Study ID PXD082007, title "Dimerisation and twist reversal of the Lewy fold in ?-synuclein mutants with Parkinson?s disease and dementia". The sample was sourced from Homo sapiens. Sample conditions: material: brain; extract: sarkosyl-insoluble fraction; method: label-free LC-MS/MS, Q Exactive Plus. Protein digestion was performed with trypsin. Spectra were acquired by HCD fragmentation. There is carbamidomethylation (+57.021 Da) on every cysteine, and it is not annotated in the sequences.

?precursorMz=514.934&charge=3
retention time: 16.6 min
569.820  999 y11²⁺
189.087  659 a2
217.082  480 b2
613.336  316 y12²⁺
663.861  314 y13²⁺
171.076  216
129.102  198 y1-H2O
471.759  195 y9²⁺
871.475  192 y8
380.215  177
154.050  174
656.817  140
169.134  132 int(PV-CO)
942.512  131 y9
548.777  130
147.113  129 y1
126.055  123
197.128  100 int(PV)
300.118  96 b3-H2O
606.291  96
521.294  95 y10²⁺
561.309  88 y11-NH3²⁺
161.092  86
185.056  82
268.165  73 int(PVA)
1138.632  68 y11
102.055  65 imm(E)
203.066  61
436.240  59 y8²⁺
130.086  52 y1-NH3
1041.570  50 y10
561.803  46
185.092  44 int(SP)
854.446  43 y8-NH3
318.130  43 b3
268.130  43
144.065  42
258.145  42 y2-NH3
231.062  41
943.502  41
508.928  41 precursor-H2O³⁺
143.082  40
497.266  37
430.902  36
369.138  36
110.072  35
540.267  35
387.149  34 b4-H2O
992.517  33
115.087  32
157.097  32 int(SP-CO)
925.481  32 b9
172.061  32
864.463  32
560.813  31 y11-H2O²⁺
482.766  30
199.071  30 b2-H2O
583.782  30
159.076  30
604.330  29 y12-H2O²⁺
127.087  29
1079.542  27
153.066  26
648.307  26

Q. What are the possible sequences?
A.
- SETSPVAPRAGSQQK - 99%

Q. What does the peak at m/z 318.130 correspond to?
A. The m/z 318.130 peak is b3, meaning the first 3 residues (SET), charge 1+.

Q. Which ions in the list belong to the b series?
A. b2, b3 and b9.

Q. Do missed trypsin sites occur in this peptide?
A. After R9; 1 in total.

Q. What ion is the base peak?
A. Ion: y11²⁺. m/z: 569.820. Corresponds to the last 11 residues (PVAPRAGSQQK), charge 2+.